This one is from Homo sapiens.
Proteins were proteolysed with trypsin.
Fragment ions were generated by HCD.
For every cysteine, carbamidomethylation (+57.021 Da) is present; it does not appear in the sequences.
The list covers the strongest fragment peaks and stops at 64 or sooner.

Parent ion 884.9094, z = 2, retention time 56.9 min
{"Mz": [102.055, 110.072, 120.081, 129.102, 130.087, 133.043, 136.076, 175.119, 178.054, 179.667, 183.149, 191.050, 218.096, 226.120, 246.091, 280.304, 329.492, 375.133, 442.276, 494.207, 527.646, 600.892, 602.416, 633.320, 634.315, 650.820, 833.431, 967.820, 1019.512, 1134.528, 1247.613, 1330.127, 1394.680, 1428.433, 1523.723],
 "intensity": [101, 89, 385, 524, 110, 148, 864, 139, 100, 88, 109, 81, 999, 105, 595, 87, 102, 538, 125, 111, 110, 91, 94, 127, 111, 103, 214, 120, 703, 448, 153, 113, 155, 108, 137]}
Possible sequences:
* (+43.01)-MAEFLDWSLCNLAR (prob. 0.99)
Modifications: carbamylation on the N-terminus; Monoisotopic mass: 1767.8073 Da; Error: -1.7 ppm; Source protein: Tubulin-specific chaperone D (TBCD, Q9BTW9); Position in protein: 225-238; Taxon: Homo sapiens; Neutral mass: 1767.804 Da
Peak assignments:
218.096 a2
1019.512 y8
246.091 b2
375.133 b3
1134.528 y9
120.081 F immonium
833.431 y7
1394.680 y11
1247.613 y10
133.043 C(cam) immonium
175.119 y1
1523.723 y12
633.320 y5
102.055 E immonium